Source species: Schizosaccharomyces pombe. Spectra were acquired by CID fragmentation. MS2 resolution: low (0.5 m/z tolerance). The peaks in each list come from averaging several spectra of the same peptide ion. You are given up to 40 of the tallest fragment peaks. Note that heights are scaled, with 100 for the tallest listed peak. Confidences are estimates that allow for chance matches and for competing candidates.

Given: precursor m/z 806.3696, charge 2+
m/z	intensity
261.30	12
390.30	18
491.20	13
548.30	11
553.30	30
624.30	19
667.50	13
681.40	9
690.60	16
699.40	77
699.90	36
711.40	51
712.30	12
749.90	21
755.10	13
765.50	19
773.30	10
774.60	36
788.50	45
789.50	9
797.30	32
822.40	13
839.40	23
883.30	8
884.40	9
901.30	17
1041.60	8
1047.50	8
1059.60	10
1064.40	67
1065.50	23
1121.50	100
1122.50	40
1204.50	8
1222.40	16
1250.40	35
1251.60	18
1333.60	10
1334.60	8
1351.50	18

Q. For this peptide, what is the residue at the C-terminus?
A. Lysine [K].

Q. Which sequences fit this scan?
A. ITM[+15.9949]EGPQQSAYEGGK
ID confidence: 99%
Alternatives: none

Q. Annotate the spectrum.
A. y_3 = 261.30, y_4 = 390.30, b_4 = 491.20, b_5 = 548.30, y_5 = 553.30, y_6 = 624.30, y_13²⁺ = 699.40, y_7 = 711.40, y_7+i = 712.30, y_14²⁺ = 749.90, b_7 = 773.30, p-H2O²⁺ = 797.30, y_8-NH3 = 822.40, y_8 = 839.40, b_8-H2O = 883.30, b_8-NH3 = 884.40, b_8 = 901.30, b_10-H2O = 1041.60, y_10-NH3 = 1047.50, b_10 = 1059.60, y_10 = 1064.40, y_10+i = 1065.50, y_11 = 1121.50, y_11+i = 1122.50, b_11-H2O = 1204.50, b_11 = 1222.40, y_12 = 1250.40, y_12+i = 1251.60, b_12-H2O = 1333.60, b_12 = 1351.50